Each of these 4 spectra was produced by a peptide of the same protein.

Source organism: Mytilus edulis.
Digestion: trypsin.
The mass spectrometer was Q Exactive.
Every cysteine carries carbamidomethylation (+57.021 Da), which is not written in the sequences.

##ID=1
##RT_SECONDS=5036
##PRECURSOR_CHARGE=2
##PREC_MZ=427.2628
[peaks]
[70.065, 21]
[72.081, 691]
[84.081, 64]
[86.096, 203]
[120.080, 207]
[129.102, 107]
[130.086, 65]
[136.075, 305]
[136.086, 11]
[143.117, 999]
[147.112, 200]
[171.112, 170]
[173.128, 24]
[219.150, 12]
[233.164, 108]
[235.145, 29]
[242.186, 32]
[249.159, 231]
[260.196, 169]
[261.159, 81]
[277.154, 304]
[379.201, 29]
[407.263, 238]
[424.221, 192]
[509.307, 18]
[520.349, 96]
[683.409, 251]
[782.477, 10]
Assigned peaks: 147.112 [y1 +K], 260.196 [y2 +L], 407.263 [y3 +F], 520.349 [y4 +I], 683.409 [y5 +Y], 782.477 [y6 +V], 171.112 [b2 +AV], 129.102 [y1-H2O], 130.086 [y1-NH3], 242.186 [y2-H2O], 143.117 [a2], 233.164 [int IF-CO], 249.159 [int YI-CO], 261.159 [int IF], 277.154 [int YI], 424.221 [int YIF], 72.081 [immonium V], 84.081 [immonium K-NH3], 86.096 [immonium L/I], 120.080 [immonium F], 136.075 [immonium Y]
Best hit: AVYIFLK (confidence 0.99)

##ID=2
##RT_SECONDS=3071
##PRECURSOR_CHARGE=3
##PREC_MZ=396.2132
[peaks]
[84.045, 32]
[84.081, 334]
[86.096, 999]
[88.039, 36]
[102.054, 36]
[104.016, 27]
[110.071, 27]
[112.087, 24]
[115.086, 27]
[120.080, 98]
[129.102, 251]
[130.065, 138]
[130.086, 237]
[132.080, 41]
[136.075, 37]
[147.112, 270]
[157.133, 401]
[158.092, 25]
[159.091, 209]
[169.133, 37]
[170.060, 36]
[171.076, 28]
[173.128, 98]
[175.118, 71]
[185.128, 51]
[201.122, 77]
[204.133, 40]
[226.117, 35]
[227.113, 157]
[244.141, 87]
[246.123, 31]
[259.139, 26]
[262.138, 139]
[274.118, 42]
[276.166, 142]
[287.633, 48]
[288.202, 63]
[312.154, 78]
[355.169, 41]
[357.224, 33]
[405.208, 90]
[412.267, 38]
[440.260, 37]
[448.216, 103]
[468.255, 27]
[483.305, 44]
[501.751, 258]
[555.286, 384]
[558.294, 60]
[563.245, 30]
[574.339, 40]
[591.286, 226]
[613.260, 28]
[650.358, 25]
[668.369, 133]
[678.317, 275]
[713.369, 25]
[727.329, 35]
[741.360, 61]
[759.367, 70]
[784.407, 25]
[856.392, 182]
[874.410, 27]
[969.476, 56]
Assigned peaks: 147.112 [y1 +K], 262.138 [y2 +D], 448.216 [y3 +W], 563.245 [y4 +D], 759.367 [y6 +PV], 501.751 [y8^2 +SR], 558.294 [y9^2 +L], 185.128 [b2 +AL], 129.102 [y1-H2O], 130.086 [y1-NH3], 741.360 [y6-H2O], 157.133 [a2], 173.128 [int LS-CO], 201.122 [int LS], 244.141 [int SR], 312.154 [int PVD], 357.224 [int LSR], 440.260 [int SRPV], 468.255 [int RPVD], 613.260 [int PVDWD], 84.081 [immonium K-NH3], 86.096 [immonium L/I], 88.039 [immonium D], 112.087 [immonium R-NH3], 159.091 [immonium W]
Best hit: ALSRPVDWDK (confidence 0.99)

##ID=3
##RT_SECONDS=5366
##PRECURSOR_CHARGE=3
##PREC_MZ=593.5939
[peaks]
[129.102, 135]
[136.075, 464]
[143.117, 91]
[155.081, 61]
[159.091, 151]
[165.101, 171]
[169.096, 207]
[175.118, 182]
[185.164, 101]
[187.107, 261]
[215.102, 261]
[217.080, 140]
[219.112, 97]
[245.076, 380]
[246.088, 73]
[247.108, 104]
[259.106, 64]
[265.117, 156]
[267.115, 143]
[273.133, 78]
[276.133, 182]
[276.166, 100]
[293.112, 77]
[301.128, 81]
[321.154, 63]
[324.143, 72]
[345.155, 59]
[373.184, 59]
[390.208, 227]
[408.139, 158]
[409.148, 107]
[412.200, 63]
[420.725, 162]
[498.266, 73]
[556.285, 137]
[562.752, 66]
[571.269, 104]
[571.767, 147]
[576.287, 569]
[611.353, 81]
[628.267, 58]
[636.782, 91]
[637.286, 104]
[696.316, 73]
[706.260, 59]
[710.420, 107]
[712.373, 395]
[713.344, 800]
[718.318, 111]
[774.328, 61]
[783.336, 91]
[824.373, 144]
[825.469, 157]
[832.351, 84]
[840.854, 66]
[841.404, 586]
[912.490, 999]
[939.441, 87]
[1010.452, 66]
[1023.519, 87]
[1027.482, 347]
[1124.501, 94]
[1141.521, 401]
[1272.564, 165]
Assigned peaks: 175.118 [y1 +R], 276.166 [y2 +T], 390.208 [y3 +N], 576.287 [y4 +W], 713.344 [y5 +H], 841.404 [y6 +Q], 1027.482 [y7 +W], 1141.521 [y8 +N], 571.269 [y8^2], 1272.564 [y9 +M], 636.782 [y9^2], 718.318 [y10^2 +Y], 215.102 [b2 +VD], 373.184 [y3-NH3], 696.316 [y5-NH3], 824.373 [y6-NH3], 412.200 [y6-H2O^2], 1010.452 [y7-NH3], 1124.501 [y8-NH3], 562.752 [y8-NH3^2], 628.267 [y9-NH3^2], 774.328 [y11-NH3^2], 187.107 [a2], 217.080 [int DE-CO], 245.076 [int DE], 246.088 [int MN], 265.117 [int EY-CO], 273.133 [int NW-CO], 293.112 [int EY], 301.128 [int NW], 324.143 [int HW], 408.139 [int DEY], 136.075 [immonium Y], 159.091 [immonium W], 637.286 [y9^2 13C]
Best hit: VDEYMNWQHWNTR (confidence 0.99)

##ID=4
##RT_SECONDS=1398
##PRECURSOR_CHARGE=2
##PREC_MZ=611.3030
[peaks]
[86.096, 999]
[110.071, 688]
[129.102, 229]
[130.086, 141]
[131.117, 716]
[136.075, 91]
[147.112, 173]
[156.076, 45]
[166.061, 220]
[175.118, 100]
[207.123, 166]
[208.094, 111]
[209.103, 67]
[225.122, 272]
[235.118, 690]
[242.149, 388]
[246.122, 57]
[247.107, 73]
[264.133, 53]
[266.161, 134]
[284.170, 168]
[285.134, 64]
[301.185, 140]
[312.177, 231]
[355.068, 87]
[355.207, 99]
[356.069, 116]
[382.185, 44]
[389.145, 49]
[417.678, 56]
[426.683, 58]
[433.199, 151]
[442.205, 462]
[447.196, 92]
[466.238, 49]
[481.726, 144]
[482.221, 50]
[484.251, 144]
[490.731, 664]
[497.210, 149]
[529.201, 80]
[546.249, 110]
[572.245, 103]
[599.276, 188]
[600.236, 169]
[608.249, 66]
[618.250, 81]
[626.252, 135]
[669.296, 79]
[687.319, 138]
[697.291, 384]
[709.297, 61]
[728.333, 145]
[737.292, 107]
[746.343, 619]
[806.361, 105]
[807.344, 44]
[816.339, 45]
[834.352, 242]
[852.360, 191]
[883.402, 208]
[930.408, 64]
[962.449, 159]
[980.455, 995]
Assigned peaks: 147.112 [y1 +K], 284.170 [y2 +H], 355.207 [y3 +A], 484.251 [y4 +E], 599.276 [y5 +D], 746.343 [y6 +F], 883.402 [y7 +H], 442.205 [y7^2], 980.455 [y8 +P], 490.731 [y8^2], 242.149 [b2 +LQ], 129.102 [y1-H2O], 130.086 [y1-NH3], 266.161 [y2-H2O], 466.238 [y4-H2O], 728.333 [y6-H2O], 433.199 [y7-H2O^2], 962.449 [y8-H2O], 481.726 [y8-H2O^2], 482.221 [y8-NH3^2], 546.249 [y9-NH3^2], 225.122 [b2-NH3], 207.123 [int PH-CO], 209.103 [int AH], 235.118 [int PH], 285.134 [int HF], 382.185 [int PHF], 497.210 [int PHFD], 529.201 [int HFDE], 626.252 [int PHFDE], 697.291 [int PHFDEA], 86.096 [immonium L/I], 110.071 [immonium H]
Best hit: LQPHFDEAHK (confidence 0.99)

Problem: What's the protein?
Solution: GST (MEDL_23377, A0A8S3RSB2).

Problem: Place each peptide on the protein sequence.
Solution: AVYIFLK (7-13), VDEYMNWQHWNTR (67-79), ALSRPVDWDK (95-104), LQPHFDEAHK (175-184).

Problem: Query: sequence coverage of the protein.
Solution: That is 40 of 203 residues, so 20%.